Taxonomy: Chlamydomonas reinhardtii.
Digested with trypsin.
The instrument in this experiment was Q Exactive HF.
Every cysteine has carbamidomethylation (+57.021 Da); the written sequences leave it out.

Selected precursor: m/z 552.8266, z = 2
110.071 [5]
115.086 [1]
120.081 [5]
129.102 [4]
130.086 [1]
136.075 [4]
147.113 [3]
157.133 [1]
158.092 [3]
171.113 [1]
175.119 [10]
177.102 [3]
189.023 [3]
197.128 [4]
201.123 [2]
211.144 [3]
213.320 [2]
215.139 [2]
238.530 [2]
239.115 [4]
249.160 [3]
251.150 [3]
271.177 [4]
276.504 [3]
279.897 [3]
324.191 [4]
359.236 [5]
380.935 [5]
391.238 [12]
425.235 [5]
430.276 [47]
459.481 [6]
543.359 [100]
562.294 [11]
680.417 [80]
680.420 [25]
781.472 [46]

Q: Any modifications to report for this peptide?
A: Yes, the peptide is modified: cyclisation to pyroglutamate on the N-terminus.

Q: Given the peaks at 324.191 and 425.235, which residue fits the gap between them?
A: Subtraction gives 101.044, which matches the residue mass of threonine (T) (101.048).

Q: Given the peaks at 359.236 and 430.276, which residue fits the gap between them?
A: Gap: 71.040 | Match: alanine (A) | Residue mass: 71.037

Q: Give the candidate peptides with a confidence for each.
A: [-17.0265]-QVLTHLAALR
How sure: fairly confident

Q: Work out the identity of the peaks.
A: 110.071 (H immonium), 158.092 (y_1-NH3), 175.119 (y_1), 197.128 (int LT-H2O), 215.139 (int LT), 239.115 (int TH), 251.150 (int HL), 271.177 (y_2-NH3), 324.191 (b_3), 359.236 (y_3), 391.238 (y_7^2), 425.235 (b_4), 430.276 (y_4), 543.359 (y_5), 562.294 (b_5), 680.420 (y_6), 781.472 (y_7)

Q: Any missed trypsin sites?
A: Missed cleavages: none.

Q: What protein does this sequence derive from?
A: BP28 C-terminal domain-containing protein (CHLRE_12g548000v5, A0A2K3D6D3), residues 990 to 999.

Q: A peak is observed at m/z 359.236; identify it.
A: The peak at m/z 359.236 comes from y_3, that is, the last 3 residues (ALR), charge 1+.

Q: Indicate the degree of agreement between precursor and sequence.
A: The error is -5.9 ppm, given a calculated m/z of 552.8298.